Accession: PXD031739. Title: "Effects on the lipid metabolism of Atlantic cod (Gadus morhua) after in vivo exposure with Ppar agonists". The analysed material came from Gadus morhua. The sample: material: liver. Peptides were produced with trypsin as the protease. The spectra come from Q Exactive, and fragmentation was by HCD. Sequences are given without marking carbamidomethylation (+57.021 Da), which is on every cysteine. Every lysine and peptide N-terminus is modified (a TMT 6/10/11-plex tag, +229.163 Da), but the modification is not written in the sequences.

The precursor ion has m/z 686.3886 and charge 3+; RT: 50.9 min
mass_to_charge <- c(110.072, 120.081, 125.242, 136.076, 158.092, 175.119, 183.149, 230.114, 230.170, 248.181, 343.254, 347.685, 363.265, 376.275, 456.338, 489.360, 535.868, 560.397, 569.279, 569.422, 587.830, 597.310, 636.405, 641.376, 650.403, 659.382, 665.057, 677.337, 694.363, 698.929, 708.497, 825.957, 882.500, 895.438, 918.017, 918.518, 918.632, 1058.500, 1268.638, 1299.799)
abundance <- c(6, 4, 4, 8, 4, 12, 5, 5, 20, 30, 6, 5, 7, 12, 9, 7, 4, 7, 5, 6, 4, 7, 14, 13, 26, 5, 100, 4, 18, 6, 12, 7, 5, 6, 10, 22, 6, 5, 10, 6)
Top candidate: ILIRPIYSNPPM[+15.9949]NGAR
Probability correct: 0.90
Intensity explained: 61%
Species: Gadus morhua
Measured neutral mass: 2056.144 Da
Order taken from the database: P5-N9, P11-A15
Annotated peaks: 136.076: immonium Y, 158.092: y1-17, 175.119: y1, 230.170: intact tag, 343.254: b1, 363.265: b4(2+), 456.338: b2, 569.422: b3, 597.310: y6-64, 650.403: b9(2+), 665.057: p-64(3+), 694.363: y7-64, 698.929: b10(2+), 708.497: b4-17, 895.438: y9-64, 918.632: b6-17, 1058.500: y10-64, 1268.638: y12-64, 1299.799: b9